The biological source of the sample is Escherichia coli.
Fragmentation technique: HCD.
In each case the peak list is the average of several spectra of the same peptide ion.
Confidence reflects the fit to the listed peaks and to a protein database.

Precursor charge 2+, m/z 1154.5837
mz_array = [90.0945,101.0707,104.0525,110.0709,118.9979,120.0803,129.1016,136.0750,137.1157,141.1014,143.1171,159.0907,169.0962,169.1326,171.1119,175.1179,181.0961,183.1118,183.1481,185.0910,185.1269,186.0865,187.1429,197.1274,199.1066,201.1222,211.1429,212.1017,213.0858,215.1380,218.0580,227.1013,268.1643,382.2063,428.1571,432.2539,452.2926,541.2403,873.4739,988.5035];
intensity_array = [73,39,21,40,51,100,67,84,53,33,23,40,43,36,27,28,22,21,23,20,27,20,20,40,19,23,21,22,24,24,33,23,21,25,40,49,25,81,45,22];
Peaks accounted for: 101.0707: Q immonium; 175.1179: y1; 183.1118: a2; 428.1571: b4; 432.2539: y4; 541.2403: b5; 873.4739: y9; 988.5035: y10
Plausible peptides:
1. Q[Gln->pyro-Glu]VCNLADPVGQVIDGGVLDSGLR (confidence 90%)
PTMs: cyclisation to pyroglutamate on Q1
Molecular formula: C98H162N28O34S
Calculated mass: 2307.1529 Da
Explained intensity: 23%
Order not shown by the fragments: Q1-N4, A6-I13, G15-D19, S20-L22